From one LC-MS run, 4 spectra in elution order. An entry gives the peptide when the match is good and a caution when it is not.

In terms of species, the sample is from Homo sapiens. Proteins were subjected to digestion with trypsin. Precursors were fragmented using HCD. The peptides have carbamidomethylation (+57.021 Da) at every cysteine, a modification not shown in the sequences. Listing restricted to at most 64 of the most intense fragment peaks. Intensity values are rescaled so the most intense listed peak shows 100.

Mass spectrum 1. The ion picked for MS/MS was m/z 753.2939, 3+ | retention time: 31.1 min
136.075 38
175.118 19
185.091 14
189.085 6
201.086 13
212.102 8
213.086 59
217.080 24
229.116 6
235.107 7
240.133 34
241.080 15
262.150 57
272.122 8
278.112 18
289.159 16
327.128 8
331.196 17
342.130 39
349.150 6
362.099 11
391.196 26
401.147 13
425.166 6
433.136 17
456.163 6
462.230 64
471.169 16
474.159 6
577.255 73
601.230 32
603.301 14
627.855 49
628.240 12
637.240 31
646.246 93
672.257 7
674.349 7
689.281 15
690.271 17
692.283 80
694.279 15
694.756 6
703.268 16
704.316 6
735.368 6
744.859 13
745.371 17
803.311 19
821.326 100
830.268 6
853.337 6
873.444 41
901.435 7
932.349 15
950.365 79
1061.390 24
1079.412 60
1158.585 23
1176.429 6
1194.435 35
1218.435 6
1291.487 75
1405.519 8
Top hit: ASVCAEAYN[Deamidated]PDEEEDDAESR [80%]; alternatively ASVCAEAYNPDEEEDDAESR via the M+1 peak [20%]
Protein's organism: Homo sapiens
Fragment annotation for the leading candidate:
mz,ion
175.118,y1
262.150,y2
391.196,y3
462.230,y4
577.255,y5
692.283,y6
821.326,y7
950.365,y8
1079.412,y9
1194.435,y10
1291.487,y11
646.246,y11^2
689.281,b7
803.311,y7-H2O
932.349,y8-H2O
1061.390,y9-H2O
1176.429,y10-H2O
637.240,y11-H2O^2
694.756,y12-H2O^2
240.133,b3-H2O
185.091,int. N[Deamidated]P-CO
189.085,int. ES-CO
201.086,int. AE
213.086,int. N[Deamidated]P
217.080,int. ES
235.107,int. AY
272.122,int. AEA
342.130,int. PDE
471.169,int. PDEE
136.075,imm Y

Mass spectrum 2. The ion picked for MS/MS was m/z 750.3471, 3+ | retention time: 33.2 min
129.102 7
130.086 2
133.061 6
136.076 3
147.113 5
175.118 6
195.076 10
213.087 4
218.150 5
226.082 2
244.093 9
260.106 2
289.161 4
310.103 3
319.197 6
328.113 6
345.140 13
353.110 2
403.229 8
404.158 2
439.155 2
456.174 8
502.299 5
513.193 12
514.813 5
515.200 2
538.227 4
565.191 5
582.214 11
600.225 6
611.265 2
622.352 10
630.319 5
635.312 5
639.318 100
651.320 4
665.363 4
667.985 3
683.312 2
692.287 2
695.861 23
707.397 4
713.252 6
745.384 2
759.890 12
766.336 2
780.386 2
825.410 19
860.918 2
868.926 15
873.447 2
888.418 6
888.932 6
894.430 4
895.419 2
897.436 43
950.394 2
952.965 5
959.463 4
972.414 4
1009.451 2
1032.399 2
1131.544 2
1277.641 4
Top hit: [Gln->pyro-Glu]-QTDQGSMQIPSRDDSTSLTAK [99%]
Monoisotopic mass: 2248.0278 Da; Protein's organism: Homo sapiens
Fragment annotation:
mz,ion
147.113,y1
218.150,y2
319.197,y3
707.397,y7
1277.641,y12
639.318,y12^2
695.861,y13^2
759.890,y14^2
825.410,y15^2
868.926,y16^2
897.436,y17^2
213.087,b2
328.113,b3
456.174,b4
513.193,b5
600.225,b6
972.414,b9
129.102,y1-H2O
130.086,y1-NH3
630.319,y12-H2O^2
888.932,y17-NH3^2
195.076,b2-H2O
310.103,b3-H2O
582.214,b6-H2O
713.252,b7-H2O
244.093,int. DQ
260.106,int. MQ
345.140,int. TDQ
404.158,int. QGSM

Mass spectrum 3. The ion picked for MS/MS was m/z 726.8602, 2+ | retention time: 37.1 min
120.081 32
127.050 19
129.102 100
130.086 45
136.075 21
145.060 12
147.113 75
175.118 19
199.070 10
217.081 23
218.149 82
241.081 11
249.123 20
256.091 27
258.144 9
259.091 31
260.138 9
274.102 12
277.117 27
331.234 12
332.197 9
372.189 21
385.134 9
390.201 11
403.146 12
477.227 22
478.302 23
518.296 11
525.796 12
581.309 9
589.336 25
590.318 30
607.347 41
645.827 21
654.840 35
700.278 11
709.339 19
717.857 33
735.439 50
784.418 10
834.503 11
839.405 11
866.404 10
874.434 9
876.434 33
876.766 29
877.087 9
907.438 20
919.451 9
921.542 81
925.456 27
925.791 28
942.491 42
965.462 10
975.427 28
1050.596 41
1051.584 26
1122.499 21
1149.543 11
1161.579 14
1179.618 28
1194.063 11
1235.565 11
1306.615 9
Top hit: GSEQ[Deamidated]ESVKEFLAK [99%]
Monoisotopic mass: 1451.7144 Da; Protein's organism: Homo sapiens
Fragment annotation:
mz,ion
147.113,y1
218.149,y2
331.234,y3
478.302,y4
607.347,y5
735.439,y6
834.503,y7
921.542,y8
1050.596,y9
525.796,y9^2
1179.618,y10
590.318,y10^2
654.840,y11^2
145.060,b2
274.102,b3
403.146,b4
975.427,b9
1122.499,b10
1235.565,b11
1306.615,b12
129.102,y1-H2O
130.086,y1-NH3
589.336,y5-H2O
581.309,y10-H2O^2
645.827,y11-H2O^2
127.050,b2-H2O
256.091,b3-H2O
385.134,b4-H2O
700.278,b7-H2O
717.857,parent-H2O^2
199.070,int. SE-H2O
217.081,int. SE
241.081,int. EQ[Deamidated]-H2O
249.123,int. EF-CO
258.144,int. KE
259.091,int. EQ[Deamidated]
277.117,int. EF
332.197,int. FLA
372.189,int. EFL-H2O
390.201,int. EFL
518.296,int. KEFL
120.081,imm F

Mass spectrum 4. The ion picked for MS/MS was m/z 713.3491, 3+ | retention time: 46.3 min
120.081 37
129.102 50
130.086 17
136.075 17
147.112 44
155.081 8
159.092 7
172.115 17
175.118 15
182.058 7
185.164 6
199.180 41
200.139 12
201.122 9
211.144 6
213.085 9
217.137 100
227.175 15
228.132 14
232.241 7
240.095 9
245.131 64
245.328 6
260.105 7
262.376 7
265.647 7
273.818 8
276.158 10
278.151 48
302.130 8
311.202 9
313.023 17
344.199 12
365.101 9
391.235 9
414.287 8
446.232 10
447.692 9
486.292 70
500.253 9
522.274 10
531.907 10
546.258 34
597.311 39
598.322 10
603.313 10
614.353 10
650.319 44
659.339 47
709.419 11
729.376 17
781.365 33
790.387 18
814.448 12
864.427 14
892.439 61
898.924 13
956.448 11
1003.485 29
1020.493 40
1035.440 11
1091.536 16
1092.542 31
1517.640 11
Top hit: MIVSDIMQQAQYDQPLEK via the M+1 peak [90%]
Monoisotopic mass: 2136.0231 Da; Protein's organism: Homo sapiens
Fragment annotation:
mz,ion
147.112,y1
276.158,y2
486.292,y4
614.353,y5
729.376,y6
892.439,y7
1020.493,y8
1091.536,y9
1003.485,y17^2
245.131,b2
344.199,b3
546.258,b5
659.339,b6
790.387,b7
129.102,y1-H2O
130.086,y1-NH3
217.137,a2
211.144,int. PL
260.105,int. MQ
136.075,imm Y
1092.542,y9 isotope